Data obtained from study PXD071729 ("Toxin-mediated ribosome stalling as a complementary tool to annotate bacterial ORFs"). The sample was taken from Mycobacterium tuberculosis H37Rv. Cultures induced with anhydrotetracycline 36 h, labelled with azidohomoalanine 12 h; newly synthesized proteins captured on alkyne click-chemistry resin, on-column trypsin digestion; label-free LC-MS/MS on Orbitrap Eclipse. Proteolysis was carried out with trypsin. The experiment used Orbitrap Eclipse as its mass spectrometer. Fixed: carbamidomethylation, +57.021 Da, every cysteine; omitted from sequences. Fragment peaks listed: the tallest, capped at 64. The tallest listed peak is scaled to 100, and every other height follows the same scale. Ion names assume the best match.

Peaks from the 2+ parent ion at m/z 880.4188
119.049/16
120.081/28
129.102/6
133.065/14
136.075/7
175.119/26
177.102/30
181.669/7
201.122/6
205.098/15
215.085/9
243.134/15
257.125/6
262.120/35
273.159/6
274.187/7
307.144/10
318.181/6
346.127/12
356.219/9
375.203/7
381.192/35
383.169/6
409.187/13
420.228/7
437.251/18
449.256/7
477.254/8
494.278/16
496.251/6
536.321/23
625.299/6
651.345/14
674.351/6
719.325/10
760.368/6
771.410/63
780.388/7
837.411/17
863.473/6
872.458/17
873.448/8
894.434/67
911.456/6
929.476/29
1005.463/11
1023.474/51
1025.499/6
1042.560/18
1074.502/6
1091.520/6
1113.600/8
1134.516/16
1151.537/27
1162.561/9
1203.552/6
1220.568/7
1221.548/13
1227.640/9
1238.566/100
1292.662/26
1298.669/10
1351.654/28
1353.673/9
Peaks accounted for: y11+ (1238.57), y8+ (894.43), y9+ (1023.47), b3+ (262.12), a4+ (381.19), a2+ (177.10), y12+ (1351.65), Imm-F (120.08), y10+ (1151.54), y1+ (175.12), y4+ (536.32), y3+ (437.25), y7+ (837.41), y10-NH3+ (1134.52), b2+ (205.10), y5+ (651.35), b4+ (409.19), y11-NH3+ (1221.55), y9-H2O+ (1005.46), y2+ (274.19), y3-NH3+ (420.23), y11-H2O+ (1220.57), y6+ (780.39), Imm-Y (136.08), int(GFL) (318.18), int(LS) (201.12)
Plausible peptides:
- GFGFLSQEGGEDVYVR (99%)
Modified residues: none
Precursor mass error: +1.0 ppm
Bonds covered: 14 of 15
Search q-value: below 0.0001
Protein match: Probable cold shock-like protein B CspB (cspB, I6WZM9)
Residues: 14-29
Precursor neutral mass: 1758.823 Da
Residues the ladder does not order: G1-F2
Apparently also in the isolation window: MTMVANALGTPPADMIK, charge 2, m/z 880.94; its peaks: y6+ (674.35), b7+ (719.33), y7+ (771.41), y8+ (872.46), y9+ (929.48), y10+ (1042.56), y11+ (1113.60), y12+ (1227.64)